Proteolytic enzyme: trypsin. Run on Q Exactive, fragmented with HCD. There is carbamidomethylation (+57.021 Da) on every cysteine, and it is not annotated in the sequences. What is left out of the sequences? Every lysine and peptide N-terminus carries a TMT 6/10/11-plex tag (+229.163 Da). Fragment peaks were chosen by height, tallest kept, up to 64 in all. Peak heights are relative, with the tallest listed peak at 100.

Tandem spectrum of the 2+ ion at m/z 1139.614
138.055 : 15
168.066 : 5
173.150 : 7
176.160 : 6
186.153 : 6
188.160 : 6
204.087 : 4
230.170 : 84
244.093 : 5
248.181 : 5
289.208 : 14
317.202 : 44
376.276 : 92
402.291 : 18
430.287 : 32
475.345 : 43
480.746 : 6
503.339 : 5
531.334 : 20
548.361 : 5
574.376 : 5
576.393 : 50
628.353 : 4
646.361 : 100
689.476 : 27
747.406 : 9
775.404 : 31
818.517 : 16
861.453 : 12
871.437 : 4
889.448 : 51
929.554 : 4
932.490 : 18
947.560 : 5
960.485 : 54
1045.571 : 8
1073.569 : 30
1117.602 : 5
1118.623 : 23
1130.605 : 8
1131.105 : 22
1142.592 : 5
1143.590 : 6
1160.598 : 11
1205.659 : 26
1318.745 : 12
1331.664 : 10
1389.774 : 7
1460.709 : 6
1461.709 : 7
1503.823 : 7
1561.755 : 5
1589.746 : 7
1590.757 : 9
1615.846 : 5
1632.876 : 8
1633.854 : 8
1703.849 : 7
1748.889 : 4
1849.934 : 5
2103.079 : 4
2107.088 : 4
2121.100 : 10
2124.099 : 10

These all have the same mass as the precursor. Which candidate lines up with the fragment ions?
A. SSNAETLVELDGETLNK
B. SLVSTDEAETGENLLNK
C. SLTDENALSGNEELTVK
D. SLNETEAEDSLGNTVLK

Candidate C, SLTDENALSGNEELTVK. Match counts for b and y ions: 5 for A, 3 for B, 24 for C and 5 for D.

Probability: 99%
Explained peaks: 646.361 -> b4, 376.276 -> y1, 230.170 -> whole tag, 960.485 -> b7, 889.448 -> b6, 576.393 -> y3, 317.202 -> b1, 475.345 -> y2, 430.287 -> b2, 775.404 -> b5, 1073.569 -> b8, 689.476 -> y4, 1205.659 -> y9, 1118.623 -> y8, 1131.105 -> precursor-NH3++, 531.334 -> b3, 932.490 -> a7, 402.291 -> a2, 818.517 -> y5, 289.208 -> a1, 861.453 -> a6, 1318.745 -> y10, 1160.598 -> b9, 1331.664 -> b11, 1590.757 -> b13 iso1, 747.406 -> a5, 1045.571 -> a8, 1632.876 -> y13, 1130.605 -> precursor-H2O++, 1389.774 -> y11, 1461.709 -> b12 iso1, 1589.746 -> b13, 1503.823 -> y12, 1460.709 -> b12, 1143.590 -> b9-H2O iso1, 947.560 -> y6, 1615.846 -> y13-NH3, 1142.592 -> b9-H2O, 1561.755 -> a13, 503.339 -> a3, 244.093 -> int EN, 871.437 -> b6-H2O, 628.353 -> b4-H2O, 929.554 -> y6-H2O